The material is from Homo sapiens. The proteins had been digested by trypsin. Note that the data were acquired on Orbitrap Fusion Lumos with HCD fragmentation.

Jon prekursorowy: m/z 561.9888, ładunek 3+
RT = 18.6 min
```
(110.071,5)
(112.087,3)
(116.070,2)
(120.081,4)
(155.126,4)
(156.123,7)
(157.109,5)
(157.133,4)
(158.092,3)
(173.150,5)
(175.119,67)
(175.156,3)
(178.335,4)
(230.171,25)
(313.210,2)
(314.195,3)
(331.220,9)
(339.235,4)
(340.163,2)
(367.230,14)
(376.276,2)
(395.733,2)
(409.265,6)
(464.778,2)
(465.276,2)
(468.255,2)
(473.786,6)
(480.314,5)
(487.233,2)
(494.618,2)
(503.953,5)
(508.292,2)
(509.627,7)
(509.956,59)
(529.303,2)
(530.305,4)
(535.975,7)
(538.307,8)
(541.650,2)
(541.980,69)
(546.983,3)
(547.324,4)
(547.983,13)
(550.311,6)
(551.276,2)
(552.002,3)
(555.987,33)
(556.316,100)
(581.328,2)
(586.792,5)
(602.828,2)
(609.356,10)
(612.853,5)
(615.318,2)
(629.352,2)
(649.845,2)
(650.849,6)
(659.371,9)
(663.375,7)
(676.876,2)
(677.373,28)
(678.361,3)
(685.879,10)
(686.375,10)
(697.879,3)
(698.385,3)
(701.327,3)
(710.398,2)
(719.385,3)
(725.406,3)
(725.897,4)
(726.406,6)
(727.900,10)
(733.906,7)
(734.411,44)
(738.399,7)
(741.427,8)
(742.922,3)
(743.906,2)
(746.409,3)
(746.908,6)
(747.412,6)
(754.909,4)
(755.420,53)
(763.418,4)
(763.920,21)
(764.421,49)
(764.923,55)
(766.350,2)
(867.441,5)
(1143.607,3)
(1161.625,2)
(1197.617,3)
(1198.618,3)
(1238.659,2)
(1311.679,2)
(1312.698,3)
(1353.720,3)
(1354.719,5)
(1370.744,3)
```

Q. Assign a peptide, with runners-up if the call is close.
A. (+229.16)-HLEEEK(+229.16)ERR
ID confidence: very high, 99%

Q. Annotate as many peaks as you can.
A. y1+ at 175.119 | y2+ at 331.220 | y4++ at 409.265 | y5++ at 473.786 | y6++ at 538.307 | y7++ at 602.828 | y8++ at 659.371 | b1+ at 367.230 | b2+ at 480.314 | b3+ at 609.356 | b4+ at 738.399 | b5+ at 867.441 | b6++ at 612.853 | b7++ at 677.373 | b8++ at 755.420 | y1-H2O+ at 157.109 | y1-NH3+ at 158.092 | y2-H2O+ at 313.210 | y2-NH3+ at 314.195 | y5-H2O++ at 464.778 | y5-NH3++ at 465.276 | y6-H2O++ at 529.303 | b8-NH3++ at 746.908 | a1+ at 339.235 | p-H2O+++ at 555.987 | p-NH3+++ at 556.316 | imm H at 110.071 | imm R-NH3 at 112.087 | tag ion at 230.171 | b8-NH3++ 13C at 747.412

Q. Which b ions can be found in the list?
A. b1, b2, b3, b4, b5, b6, b7 and b8.

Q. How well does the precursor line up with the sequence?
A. -1.4 ppm, based on a calculated m/z of 561.9896.